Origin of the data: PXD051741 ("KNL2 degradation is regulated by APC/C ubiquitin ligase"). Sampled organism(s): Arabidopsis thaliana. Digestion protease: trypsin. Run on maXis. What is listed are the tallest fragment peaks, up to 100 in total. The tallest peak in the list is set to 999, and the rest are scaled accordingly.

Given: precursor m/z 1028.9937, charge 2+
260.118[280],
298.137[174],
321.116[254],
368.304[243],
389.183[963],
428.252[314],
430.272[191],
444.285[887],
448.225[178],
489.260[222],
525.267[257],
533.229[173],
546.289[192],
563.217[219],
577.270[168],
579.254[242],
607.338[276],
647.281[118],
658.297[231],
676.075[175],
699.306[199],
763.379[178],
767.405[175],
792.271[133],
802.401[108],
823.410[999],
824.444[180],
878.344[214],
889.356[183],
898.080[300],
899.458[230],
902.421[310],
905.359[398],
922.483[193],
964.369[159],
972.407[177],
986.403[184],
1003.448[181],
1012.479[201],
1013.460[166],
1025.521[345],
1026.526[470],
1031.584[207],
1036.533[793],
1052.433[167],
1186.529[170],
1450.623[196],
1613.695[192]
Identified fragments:
| m/z | ion |
|---|---|
| 823.410 | y7 |
| 444.285 | y4 |
| 1036.533 | y9 |
| 905.359 | b9-NH3 |
| 607.338 | y5 |
| 563.217 | b6-H2O |
| 1450.623 | b14 |
| 922.483 | y8 |
| 1613.695 | b15 |
| 1003.448 | b10-H2O |
| 792.271 | b8-NH3 |
Suggested sequence: GGDTSYNNLVNVTDYPLSK (probable, 90%)
Calculated monoisotopic mass: 2055.9749 Da | Mass error: -1.0 ppm | Intensity explained: 34% | Observed mass: 2055.973 Da | Residues whose order the peaks leave open: G1-V10, T13-D14, P16-K19